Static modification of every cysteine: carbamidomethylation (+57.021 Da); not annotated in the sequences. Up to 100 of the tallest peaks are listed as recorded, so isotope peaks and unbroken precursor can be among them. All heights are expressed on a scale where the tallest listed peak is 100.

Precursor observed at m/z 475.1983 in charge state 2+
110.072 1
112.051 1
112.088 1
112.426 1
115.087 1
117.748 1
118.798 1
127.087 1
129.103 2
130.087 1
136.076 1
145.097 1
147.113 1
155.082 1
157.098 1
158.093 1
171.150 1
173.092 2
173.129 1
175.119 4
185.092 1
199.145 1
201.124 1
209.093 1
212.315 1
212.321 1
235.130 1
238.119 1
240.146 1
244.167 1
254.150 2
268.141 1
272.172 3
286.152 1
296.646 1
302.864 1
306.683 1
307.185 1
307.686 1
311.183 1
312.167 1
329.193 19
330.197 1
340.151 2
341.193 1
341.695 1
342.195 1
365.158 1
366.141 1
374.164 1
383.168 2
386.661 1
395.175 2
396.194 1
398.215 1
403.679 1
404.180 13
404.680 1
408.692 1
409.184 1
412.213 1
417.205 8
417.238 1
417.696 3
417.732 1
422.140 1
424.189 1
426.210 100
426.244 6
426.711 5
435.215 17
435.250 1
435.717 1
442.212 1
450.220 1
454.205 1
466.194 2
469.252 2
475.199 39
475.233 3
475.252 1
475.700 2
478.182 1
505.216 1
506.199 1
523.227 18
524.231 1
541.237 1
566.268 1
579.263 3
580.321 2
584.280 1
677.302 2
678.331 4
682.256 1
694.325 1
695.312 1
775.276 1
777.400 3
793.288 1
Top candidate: (-17.03)-QRDAS(+79.97)PGR (99%)
Mods: cyclisation to pyroglutamate on the N-terminus and phosphorylation on S5
Formula: C34H57N14O16P
Monoisotopic mass: 948.3815 Da
Bond coverage: 5 of 7
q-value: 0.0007
From protein: Synapsin-1 (SYN1, P17600)
Location: 423-430
Protein's organism: Homo sapiens
Peak annotations: immonium R-NH3 112.088, internal PG-CO 127.087, internal PG 155.082, y1-NH3+ 158.093, y1+ 175.119, y5-H3PO4++ 235.130, a2+ 240.146, b2+ 268.141, y3-H2O+ 311.183, y3-NH3+ 312.167, y3+ 329.193, y3+ isotope 330.197, b3-H2O+ 365.158, b3-NH3+ 366.141, b3+ 383.168, y4-H3PO4+ 398.215, prec-H3PO4++ 426.210, prec-H3PO4++ isotope 426.711, b4+ 454.205, prec-H2O++ 466.194, y5-H3PO4+ 469.252, prec++ 475.199, prec++ isotope 475.700, y4-H2O+ 478.182, b5-H3PO4+ 523.227, b5-H3PO4+ isotope 524.231, y6-H3PO4+ 584.280, b7-H3PO4+ 677.302, y6+ 682.256, b7+ 775.276

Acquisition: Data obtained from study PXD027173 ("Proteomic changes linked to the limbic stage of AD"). This one is from Homo sapiens. Sample conditions: material: brain tissue, entorhinal cortex; clinical group: Alzheimer's disease (Braak stage III-IV); extract: Fe(III)-IMAC phosphopeptide enrichment. The proteins were cleaved with trypsin. Run on Q Exactive HF, fragmented with HCD.